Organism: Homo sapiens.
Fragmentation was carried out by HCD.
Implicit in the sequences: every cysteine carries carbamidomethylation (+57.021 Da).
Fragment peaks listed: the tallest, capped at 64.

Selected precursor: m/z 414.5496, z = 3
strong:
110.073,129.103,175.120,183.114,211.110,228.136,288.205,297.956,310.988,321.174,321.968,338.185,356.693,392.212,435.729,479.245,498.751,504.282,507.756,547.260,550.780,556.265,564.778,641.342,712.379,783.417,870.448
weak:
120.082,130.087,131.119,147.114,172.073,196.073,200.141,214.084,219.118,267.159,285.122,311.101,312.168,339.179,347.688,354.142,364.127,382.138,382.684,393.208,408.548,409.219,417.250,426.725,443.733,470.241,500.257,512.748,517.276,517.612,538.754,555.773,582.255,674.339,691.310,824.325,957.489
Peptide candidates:
- LNGSSAAHSEIR: 99%
Mods: none | Elemental formula: C50H84N18O19 | Calculated monoisotopic mass: 1240.6160 Da | Precursor mass error: +8.8 ppm | Matched intensity: 69% | Bonds covered: 11 of 11 | Protein match: Protein FAM118B (FAM118B, Q9BPY3) | Organism: Homo sapiens
Matched peaks:
- y(5), 641.342
- y(4), 504.282
- y(11)-NH3++, 556.265
- y(10)++, 507.756
- y(2), 288.205
- y(6), 712.379
- y(11)++, 564.778
- y(5)++, 321.174
- y(8)++, 435.729
- y(8), 870.448
- y(7), 783.417
- y(6)++, 356.693
- y(1), 175.120
- b(2)-NH3, 211.110
- y(9)++, 479.245
- b(2), 228.136
- y(7)++, 392.212
- imm(H), 110.073
- y(10)-H2O++, 498.751
- int NG, 172.073
- y(8)-H2O++, 426.725
- y(9)-H2O++, 470.241
- y(3), 417.250
- y(6)-H2O++, 347.688
- a(2), 200.141
- y(9), 957.489
- y(5)-H2O++, 312.168
- p-H2O+++, 408.548
- y(11)-H2O++, 555.773
- int HSE, 354.142